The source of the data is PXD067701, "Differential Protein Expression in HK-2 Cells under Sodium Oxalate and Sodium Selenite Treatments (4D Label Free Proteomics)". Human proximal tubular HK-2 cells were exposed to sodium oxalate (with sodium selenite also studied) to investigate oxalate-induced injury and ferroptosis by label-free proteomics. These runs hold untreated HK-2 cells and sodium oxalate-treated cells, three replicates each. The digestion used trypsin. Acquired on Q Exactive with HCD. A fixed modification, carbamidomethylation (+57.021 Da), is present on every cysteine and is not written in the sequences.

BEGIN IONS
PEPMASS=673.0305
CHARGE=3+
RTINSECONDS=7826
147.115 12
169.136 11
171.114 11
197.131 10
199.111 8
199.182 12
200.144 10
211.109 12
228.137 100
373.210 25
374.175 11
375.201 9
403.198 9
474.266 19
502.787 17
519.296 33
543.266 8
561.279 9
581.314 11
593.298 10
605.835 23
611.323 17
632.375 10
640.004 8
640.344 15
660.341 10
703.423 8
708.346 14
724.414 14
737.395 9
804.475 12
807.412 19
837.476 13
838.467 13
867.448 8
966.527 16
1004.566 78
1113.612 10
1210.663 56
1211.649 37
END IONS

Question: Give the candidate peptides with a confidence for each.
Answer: VPTGFSAFPFELLHTPEK
Match confidence: 99%

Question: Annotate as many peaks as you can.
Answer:
* 1210.663 = y10+
* 373.210 = y3+
* 605.835 = y10++
* 474.266 = y4+
* 807.412 = b8+
* 611.323 = y5+
* 966.527 = y8+
* 640.344 = y17+++ iso1
* 724.414 = y6+
* 147.115 = y1+
* 169.136 = a2+
* 374.175 = int PFE
* 1113.612 = y9+
* 197.131 = b2+
* 660.341 = b7+
* 640.004 = y17+++